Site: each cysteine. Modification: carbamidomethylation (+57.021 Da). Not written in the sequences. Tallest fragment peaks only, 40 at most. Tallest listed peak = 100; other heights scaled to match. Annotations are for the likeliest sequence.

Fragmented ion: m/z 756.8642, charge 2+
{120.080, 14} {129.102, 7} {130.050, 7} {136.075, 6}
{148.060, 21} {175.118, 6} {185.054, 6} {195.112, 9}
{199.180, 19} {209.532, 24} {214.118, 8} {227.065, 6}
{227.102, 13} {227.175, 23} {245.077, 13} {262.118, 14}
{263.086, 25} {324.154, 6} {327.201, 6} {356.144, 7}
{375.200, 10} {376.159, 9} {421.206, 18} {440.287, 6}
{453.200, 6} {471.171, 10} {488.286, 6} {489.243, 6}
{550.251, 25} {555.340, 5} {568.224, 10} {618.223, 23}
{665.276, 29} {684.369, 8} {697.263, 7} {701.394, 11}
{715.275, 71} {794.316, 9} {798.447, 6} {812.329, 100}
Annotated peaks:
y1: 148.060
y2: 263.086
y5: 618.223
y6: 715.275
y7: 812.329
b2: 227.175
b4: 440.287
b6: 701.394
b7: 798.447
y1-18: 130.050
y2-18: 245.077
y6-18: 697.263
y7-18: 794.316
b6-17: 684.369
a2: 199.180
int PP: 195.112
int VN: 214.118
int PE: 227.102
int NF: 262.118
int PPE: 324.154
int LVN: 327.201
int PEE: 356.144
int NFN: 376.159
int PPPE: 421.206
int PPEE: 453.200
int PEED: 471.171
int PPPEE: 550.251
int PPEED: 568.224
int PPPEED: 665.276
immonium F: 120.080
Possible sequences:
1. LLVNFNPPPEEDE (confidence 0.99)
PTMs: none; Molecular formula: C68H101N15O24; Share of listed intensity explained: 87%; Protein match: KOW motif domain-containing protein (TGGT1_233000, S7V342); Residues: 1167-1179; Residues whose order the peaks leave open: V3-N4, F5-N6, P9-E11

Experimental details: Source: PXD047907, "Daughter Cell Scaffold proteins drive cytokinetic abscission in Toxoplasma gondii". The sample is from Toxoplasma gondii GT1. The sample: material: tachyzoites. The digesting enzyme was trypsin. Recorded on Q Exactive.